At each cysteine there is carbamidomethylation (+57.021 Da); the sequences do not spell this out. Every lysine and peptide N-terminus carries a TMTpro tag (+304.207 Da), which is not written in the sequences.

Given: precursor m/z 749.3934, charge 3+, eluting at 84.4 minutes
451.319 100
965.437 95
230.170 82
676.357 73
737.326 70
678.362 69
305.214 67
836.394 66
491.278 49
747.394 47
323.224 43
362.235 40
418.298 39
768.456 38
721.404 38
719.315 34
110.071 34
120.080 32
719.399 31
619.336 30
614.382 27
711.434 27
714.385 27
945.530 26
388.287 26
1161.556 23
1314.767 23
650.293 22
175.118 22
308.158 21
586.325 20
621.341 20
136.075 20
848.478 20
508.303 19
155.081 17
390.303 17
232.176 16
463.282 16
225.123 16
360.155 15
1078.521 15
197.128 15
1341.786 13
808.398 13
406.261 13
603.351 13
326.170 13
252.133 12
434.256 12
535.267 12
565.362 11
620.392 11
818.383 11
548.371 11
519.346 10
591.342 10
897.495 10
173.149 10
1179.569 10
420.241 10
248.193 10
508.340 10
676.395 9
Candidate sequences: {"DDN(deam)SVELTVAEGPYK": 0.99}
PTMs: deamidation on N3 | Formula: C86[13C]14H158N18[15N]4O35 | From protein: Neutral alpha-glucosidase AB (Ganab, Q8BHN3) | Protein's organism: Mus musculus | Observed mass: 2245.158 Da | Order not shown by the fragments: V9-A10
Fragment annotation:
- y1, 451.319
- b6, 965.437
- b4, 737.326
- intact tag, 305.214
- b5, 836.394
- y4, 768.456
- b4-H2O, 719.315
- y2, 614.382
- y3, 711.434
- b8-H2O, 1161.556
- b3, 650.293
- imm. Y, 136.075
- b7, 1078.521
- a5, 808.398
- b2, 535.267
- b5-H2O, 818.383
- y5, 897.495
- b8, 1179.569
- b1, 420.241

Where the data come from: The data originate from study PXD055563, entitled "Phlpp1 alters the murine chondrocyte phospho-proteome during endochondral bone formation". The sample was prepared from Mus musculus. Conditions of this sample: material: chondrocytes; extract: total protein (unenriched); fraction: 12. Proteins were digested with trypsin. The spectra were recorded on Orbitrap Fusion Lumos.